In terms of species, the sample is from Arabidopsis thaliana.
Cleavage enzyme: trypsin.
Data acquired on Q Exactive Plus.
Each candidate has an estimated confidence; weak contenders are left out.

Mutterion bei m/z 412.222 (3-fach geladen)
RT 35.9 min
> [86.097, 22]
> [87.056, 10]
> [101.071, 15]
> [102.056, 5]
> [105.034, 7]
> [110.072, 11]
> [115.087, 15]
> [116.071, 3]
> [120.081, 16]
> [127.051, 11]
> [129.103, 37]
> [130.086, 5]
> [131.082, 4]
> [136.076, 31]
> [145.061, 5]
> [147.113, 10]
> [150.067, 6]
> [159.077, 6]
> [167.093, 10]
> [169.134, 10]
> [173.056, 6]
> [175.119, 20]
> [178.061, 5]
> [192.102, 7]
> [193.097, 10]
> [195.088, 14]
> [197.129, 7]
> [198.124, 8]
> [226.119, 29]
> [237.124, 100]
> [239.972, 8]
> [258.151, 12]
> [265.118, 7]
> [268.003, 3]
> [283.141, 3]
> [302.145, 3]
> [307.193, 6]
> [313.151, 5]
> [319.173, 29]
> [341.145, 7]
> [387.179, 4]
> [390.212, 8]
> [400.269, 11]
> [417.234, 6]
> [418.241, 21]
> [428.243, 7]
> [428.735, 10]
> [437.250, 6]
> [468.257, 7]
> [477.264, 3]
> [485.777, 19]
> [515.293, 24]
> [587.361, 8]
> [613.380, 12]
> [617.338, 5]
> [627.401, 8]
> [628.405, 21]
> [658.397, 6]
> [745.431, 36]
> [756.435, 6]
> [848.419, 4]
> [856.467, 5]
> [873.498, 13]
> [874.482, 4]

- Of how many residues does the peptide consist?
  11 amino acid residues.

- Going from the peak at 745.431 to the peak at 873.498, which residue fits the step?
  The spacing of 128.067 matches glutamine (Q), whose residue mass is 128.059.

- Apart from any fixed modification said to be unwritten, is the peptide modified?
  None.

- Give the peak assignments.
  y1 +K at 147.113, y5 at 587.361, y6 +A at 658.397, y7 +S at 745.431, y8 +Q at 873.498, y8^2+ at 437.250, y9^2+ +P at 485.777, b2 +TY at 265.118, y1-H2O at 129.103, y1-NH3 at 130.086, y8-NH3 at 856.467, y8-H2O^2+ at 428.243, y8-NH3^2+ at 428.735, y9-NH3^2+ at 477.264, a2 at 237.124, internal PQS at 313.151, imm(L/I) at 86.097, imm(N) at 87.056, imm(Q) at 101.071, imm(Y) at 136.076

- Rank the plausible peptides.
    TYPQSAGNIRK, 99%

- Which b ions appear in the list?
  b2.

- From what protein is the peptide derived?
  Eukaryotic translation initiation factor 5A-2 (ELF5A-2, Q93VP3), residues 18 to 28; the same sequence is also encoded elsewhere (other genes: 1).